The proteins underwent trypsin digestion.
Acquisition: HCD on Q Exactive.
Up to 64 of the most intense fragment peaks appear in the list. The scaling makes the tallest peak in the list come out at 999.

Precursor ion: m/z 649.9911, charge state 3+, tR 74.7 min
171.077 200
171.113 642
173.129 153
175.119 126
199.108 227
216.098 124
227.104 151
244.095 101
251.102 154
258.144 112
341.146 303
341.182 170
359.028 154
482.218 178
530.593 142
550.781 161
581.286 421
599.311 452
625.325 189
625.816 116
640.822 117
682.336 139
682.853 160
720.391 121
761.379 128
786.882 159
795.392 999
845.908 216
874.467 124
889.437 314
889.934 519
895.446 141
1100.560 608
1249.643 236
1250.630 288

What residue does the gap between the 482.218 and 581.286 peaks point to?
The distance between the peaks is 99.068, which fits the residue mass of valine (V), 99.068.

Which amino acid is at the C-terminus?
Arginine, R.

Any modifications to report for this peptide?
Yes. Modification(s): carbamidomethylation on C16.

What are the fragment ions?
175.119 y1+, 482.218 y3+, 581.286 y4+, 895.446 y7+, 1249.643 y10+, 625.325 y10++, 682.336 y11++, 795.392 y13++, 845.908 y14++, 889.437 y15++, 171.113 b2+, 258.144 b3+, 786.882 y13-NH3++, 341.182 b4-H2O+, 625.816 b12-H2O++, 199.108 internal-TP, 216.098 internal-NT, 227.104 internal-PE, 244.095 internal-EN, 341.146 internal-PEN, 889.934 y15++ M+1

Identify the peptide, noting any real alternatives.
#1 GISTPENPKENTVVFC[+57.0215]R	confident

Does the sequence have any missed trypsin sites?
1: after K9.

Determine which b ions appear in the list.
b2 and b3.